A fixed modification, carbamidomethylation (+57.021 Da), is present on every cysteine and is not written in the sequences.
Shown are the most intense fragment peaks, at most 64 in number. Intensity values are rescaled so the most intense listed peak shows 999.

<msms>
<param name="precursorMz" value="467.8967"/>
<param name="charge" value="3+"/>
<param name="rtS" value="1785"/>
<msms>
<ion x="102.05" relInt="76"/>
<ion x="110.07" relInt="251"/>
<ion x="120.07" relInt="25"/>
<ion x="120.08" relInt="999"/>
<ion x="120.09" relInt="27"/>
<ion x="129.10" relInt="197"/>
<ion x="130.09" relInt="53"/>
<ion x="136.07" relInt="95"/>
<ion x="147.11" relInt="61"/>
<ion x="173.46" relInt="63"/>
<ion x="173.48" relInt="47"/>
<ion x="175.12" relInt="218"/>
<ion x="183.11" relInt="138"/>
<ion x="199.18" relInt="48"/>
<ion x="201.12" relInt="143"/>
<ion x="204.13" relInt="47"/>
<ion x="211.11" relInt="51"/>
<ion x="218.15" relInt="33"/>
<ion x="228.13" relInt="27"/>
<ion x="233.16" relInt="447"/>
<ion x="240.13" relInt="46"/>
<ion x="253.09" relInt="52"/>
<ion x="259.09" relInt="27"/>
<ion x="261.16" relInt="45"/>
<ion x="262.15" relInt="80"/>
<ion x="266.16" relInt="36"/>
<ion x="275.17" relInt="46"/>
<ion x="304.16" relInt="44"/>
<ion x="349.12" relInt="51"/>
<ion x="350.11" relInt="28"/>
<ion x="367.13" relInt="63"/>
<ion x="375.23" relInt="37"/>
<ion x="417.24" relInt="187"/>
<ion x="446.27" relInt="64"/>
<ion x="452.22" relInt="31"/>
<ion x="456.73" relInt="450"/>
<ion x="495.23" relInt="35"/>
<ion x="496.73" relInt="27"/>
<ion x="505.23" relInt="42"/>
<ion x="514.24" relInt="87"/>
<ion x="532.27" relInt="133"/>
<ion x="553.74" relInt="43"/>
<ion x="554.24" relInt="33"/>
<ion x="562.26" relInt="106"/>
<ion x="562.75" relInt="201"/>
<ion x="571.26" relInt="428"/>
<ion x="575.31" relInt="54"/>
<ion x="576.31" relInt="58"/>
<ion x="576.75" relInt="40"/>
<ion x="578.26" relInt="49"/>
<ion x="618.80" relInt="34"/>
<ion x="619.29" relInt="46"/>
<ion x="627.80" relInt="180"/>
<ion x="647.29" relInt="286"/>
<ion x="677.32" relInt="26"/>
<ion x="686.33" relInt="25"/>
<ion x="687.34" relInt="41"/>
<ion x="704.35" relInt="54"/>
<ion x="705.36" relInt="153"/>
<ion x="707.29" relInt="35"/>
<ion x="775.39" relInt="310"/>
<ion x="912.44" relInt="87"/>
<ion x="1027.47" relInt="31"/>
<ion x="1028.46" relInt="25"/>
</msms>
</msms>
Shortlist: {"FINDHKDDLER": "99%"}
Share of listed intensity explained: 70%; Backbone bonds with an ion: 10 of 10
Assignments:
- F immonium, 120.08
- y(7)++, 456.73
- a(2), 233.16
- y(9)++, 571.26
- y(6), 775.39
- y(5), 647.29
- H immonium, 110.07
- y(1), 175.12
- y(9)-NH3++, 562.75
- y(3), 417.24
- y(10)++, 627.80
- y(4), 532.27
- y(9)-H2O++, 562.26
- y(7), 912.44
- y(8)++, 514.24
- E immonium, 102.05
- int. NDH, 367.13
- int. DH, 253.09
- y(10)-NH3++, 619.29
- b(2), 261.16
- y(2), 304.16
- y(8)-H2O++, 505.23
- int. HK, 266.16
- int. NDHK, 495.23
- y(10)-H2O++, 618.80
- y(8), 1027.47
- int. IN, 228.13

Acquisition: The sample originates from Labeo rohita. Recorded for this sample: material: intestine tissue; treatment: vehicle (PBS injection); time: 48 hours post infection. Peptides were produced with trypsin as the protease. Instrument: Orbitrap Fusion; fragmentation: HCD.